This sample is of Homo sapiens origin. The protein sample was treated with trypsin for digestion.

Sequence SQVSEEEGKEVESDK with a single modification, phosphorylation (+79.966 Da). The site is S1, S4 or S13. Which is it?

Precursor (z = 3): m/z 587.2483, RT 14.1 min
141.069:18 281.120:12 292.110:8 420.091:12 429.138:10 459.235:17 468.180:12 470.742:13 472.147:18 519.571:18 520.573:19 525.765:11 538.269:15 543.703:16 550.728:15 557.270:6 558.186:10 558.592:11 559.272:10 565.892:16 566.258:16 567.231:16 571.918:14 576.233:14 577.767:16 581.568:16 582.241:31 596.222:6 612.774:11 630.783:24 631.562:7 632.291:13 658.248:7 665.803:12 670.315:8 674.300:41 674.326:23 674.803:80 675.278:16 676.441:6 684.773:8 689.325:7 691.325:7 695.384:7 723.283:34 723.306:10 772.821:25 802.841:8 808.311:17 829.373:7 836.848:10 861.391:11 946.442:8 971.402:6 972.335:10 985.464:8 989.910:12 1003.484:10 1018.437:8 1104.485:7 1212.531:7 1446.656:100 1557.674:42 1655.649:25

The modification is on S13: SQVSEEEGKEVES(+79.97)DK. Modification at S13 explains y3 at 429.138, y9++ at 550.728 and y4 at 558.186; modification at S4 does not. The site that agrees with y9++ at 550.728, y12++ at 723.283 and y13++ at 772.821 is S13 and not S1.

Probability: 99%
Assigned peaks: {"429.14": "y3", "550.73": "y9++", "558.19": "y4", "559.27": "y5-H3PO4", "566.26": "y10-H3PO4++", "581.57": "precursor-NH3+++", "630.78": "y11-H3PO4++", "674.30": "y12-H3PO4++", "723.28": "y12++", "772.82": "y13++", "836.85": "y14++", "971.40": "y8", "1446.66": "y13-H3PO4", "1655.65": "y14-NH3"}